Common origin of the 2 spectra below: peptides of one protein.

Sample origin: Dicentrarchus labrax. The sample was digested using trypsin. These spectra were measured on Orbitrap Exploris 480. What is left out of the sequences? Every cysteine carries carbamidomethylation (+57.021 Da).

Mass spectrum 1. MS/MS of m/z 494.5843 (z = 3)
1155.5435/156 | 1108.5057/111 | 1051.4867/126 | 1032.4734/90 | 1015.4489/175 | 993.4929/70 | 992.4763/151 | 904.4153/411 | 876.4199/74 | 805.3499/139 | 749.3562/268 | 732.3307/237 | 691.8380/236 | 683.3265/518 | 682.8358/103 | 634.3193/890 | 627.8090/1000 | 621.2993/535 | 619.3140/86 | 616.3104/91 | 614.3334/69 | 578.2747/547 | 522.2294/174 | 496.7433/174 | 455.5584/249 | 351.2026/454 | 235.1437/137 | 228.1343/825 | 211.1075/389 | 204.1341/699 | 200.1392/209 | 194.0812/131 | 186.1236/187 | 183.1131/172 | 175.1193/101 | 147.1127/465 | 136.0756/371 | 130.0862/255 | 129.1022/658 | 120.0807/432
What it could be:
1) VQVYSRDPGEFGK: 99%
What each peak is: y1 147.1127; y2 204.1341; y3 351.2026; y6 634.3193; y9 992.4763; y9++ 496.7433; y10 1155.5435; y10++ 578.2747; y11++ 627.8090; y12++ 691.8380; b2 228.1343; y1-H2O 129.1022; y1-NH3 130.0862; y2-H2O 186.1236; y6-H2O 616.3104; y12-H2O++ 682.8358; y12-NH3++ 683.3265; b2-NH3 211.1075; a2 200.1392; int. YSRD 522.2294; immonium F 120.0807; immonium Y 136.0756

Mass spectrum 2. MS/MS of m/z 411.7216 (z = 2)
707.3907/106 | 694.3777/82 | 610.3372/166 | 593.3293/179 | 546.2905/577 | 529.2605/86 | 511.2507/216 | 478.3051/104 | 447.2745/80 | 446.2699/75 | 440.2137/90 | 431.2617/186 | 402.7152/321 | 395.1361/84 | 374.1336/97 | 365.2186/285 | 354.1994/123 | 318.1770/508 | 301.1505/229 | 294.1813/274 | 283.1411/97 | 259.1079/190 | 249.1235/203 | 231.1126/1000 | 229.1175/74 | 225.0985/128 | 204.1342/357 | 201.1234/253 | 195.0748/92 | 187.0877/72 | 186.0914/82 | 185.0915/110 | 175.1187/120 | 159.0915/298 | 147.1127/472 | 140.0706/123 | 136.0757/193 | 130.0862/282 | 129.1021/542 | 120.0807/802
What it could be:
1) QTDLAFK: 99%
What each peak is: y1 147.1127; y2 294.1813; y3 365.2186; y4 478.3051; y5 593.3293; y6 694.3777; b5 529.2605; y1-H2O 129.1021; y1-NH3 130.0862; b4-H2O 440.2137; b5-H2O 511.2507; parent-H2O++ 402.7152; immonium F 120.0807

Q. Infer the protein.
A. Beta-2-microglobulin (b2m, G9BBW4).

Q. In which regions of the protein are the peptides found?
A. VQVYSRDPGEFGK (26-38), QTDLAFK (70-76).

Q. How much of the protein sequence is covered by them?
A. A total of 20 of 116 residues (17%).